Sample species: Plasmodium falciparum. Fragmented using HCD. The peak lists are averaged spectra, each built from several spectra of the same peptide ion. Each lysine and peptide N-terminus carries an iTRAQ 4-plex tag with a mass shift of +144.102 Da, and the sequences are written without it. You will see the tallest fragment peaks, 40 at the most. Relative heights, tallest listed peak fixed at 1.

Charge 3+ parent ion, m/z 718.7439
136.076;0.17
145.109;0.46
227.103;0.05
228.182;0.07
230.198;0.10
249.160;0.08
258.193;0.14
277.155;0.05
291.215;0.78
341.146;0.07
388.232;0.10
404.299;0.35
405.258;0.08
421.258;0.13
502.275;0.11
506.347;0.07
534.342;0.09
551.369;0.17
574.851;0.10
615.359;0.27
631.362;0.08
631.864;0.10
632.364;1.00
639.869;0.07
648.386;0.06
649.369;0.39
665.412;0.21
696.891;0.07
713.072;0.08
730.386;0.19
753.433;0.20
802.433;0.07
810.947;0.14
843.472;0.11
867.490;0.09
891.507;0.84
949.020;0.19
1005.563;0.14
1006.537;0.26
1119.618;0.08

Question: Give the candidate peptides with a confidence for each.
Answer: {"IYIDLNKDPENFLK": "very strong"}

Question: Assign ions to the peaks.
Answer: 136.08 immonium Y; 145.11 cleaved tag; 227.10 int(PE); 230.20 a1+; 249.16 int(YI-CO); 258.19 b1+; 277.16 int(YI); 291.22 y1+; 341.15 int(PEN); 388.23 int(KD); 404.30 y2+; 421.26 b2+; 502.28 int(NKD); 506.35 a3+; 534.34 b3+; 551.37 y3+; 574.85 b7++; 615.36 int(DLNK); 631.36 b4-H2O+; 632.36 b8++; 639.87 y8++; 648.39 y4-NH3+; 649.37 b4+; 665.41 y4+; 696.89 y9++; 713.07 parent-NH3+++; 753.43 y10++; 802.43 b11++; 810.95 y11++; 867.49 y12++; 891.51 y6+; 949.02 y13++; 1006.54 y7+

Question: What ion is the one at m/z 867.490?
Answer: The peak at m/z 867.490 belongs to y12++, i.e. the last 12 residues (IDLNKDPENFLK), charge 2+.